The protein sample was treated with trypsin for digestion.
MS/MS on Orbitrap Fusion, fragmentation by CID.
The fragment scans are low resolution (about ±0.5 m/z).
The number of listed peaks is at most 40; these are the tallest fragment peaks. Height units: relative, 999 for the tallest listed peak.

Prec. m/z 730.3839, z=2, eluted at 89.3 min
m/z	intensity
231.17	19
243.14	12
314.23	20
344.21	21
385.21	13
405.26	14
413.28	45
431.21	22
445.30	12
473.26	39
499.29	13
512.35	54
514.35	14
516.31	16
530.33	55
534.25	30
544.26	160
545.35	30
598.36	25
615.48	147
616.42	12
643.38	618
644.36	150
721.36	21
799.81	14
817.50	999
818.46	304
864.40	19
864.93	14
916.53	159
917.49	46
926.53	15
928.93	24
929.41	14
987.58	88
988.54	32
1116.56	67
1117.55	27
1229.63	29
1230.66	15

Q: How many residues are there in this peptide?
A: 13 residues.

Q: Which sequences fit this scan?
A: MVIEAVPSVEMVR
Match confidence: near certain

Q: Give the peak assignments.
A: 231.17 [b2] | 344.21 [b3] | 405.26 [y3] | 473.26 [b4] | 534.25 [y4] | 544.26 [b5] | 545.35 [b5+i] | 615.48 [y11²⁺] | 643.38 [b6] | 644.36 [b6+i] | 721.36 [prec-H2O²⁺] | 817.50 [y7] | 818.46 [y7+i] | 916.53 [y8] | 917.49 [y8+i] | 926.53 [b9] | 987.58 [y9] | 988.54 [y9+i] | 1116.56 [y10] | 1117.55 [y10+i] | 1229.63 [y11] | 1230.66 [y11+i]